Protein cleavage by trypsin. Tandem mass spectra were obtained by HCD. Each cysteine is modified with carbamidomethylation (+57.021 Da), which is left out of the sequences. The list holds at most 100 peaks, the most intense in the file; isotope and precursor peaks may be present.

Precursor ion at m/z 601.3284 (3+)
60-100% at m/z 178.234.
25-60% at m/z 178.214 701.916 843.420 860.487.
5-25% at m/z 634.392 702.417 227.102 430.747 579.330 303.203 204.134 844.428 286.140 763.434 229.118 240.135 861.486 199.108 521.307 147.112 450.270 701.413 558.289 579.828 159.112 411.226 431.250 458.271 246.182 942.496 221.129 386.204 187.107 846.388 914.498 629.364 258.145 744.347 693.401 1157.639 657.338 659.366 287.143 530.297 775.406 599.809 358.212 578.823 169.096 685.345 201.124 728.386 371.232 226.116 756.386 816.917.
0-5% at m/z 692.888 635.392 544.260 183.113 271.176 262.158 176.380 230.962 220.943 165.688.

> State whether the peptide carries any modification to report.
Nope.

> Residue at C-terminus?
Lysine, written K.

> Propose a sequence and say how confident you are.
VSAAGVKDDVPEIAFVGK, 99%

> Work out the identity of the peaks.
y1 (147.112); a2 (159.112); b2-18 (169.096); b2 (187.107); y2 (204.134); b3-18 (240.135); b3 (258.145); y3 (303.203); b5 (386.204); int(PEIA) (411.226); y8^2 (430.747); y8^2 13C (431.250); y4 (450.270); y5 (521.307); int(PEIAF) (558.289); y6 (634.392); y6 13C (635.392); b8 (728.386); y7 (763.434); b9 (843.420); b9 13C (844.428); y8 (860.487); y8 13C (861.486); a10 (914.498); b10 (942.496)

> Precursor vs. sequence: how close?
The m/z should be 601.3280 in theory, so the error is +0.7 ppm.

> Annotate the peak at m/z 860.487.
The annotation at m/z 860.487 is y8, which stands for the last 8 residues (PEIAFVGK), charge 1+.